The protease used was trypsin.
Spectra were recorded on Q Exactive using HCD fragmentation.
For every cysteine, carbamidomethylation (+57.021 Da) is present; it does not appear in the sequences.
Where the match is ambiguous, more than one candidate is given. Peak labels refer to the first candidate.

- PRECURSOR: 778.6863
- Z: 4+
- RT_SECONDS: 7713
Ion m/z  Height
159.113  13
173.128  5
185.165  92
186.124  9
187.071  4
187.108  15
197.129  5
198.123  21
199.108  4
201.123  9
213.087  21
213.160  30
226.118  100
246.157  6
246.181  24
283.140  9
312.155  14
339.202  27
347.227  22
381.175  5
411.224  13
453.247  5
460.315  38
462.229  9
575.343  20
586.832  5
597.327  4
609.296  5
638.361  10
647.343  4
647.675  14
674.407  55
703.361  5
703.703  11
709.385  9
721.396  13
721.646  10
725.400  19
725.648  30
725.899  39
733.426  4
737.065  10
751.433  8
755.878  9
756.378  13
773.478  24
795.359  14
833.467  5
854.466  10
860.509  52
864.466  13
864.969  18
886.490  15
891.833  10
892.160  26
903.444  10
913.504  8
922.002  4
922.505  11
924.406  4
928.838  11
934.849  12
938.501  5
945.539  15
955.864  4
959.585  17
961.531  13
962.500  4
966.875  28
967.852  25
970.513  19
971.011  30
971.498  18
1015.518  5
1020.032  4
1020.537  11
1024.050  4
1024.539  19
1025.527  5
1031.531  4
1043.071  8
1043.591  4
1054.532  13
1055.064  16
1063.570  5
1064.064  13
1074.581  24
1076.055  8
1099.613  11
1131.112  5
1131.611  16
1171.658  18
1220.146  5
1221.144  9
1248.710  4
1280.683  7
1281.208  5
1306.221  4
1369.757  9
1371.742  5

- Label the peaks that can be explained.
  246.181 (y2 +VK), 347.227 (y3 +T), 460.315 (y4 +L), 575.343 (y5 +D), 674.407 (y6 +V), 773.478 (y7 +V), 860.509 (y8 +S), 959.585 (y9 +V), 1171.658 (y11 +PD), 1369.757 (y13 +PT), 886.490 (y16²⁺ +FRV), 1024.050 (y19²⁺ +GM(+15.99)A), 1074.581 (y20²⁺ +T), 1131.112 (y21²⁺ +L), 1280.683 (y24²⁺ +NGK), 891.833 (y25³⁺ +L), 934.849 (y26³⁺ +E), 725.648 (y27⁴⁺ +P), 213.160 (b2 +VL), 922.505 (b26³⁺), 725.899 (y14-H2O²⁺), 913.504 (y17-NH3²⁺), 1015.518 (y19-NH3²⁺), 185.165 (a2), 312.155 (int(PDV)), 597.327 (int(PDVSVV)), 892.160 (y25³⁺ iso1)

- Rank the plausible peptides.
  VLPELNGKLTGM(+15.99)AFRVPTPDVSVVDLTVK
Posterior probability: 99%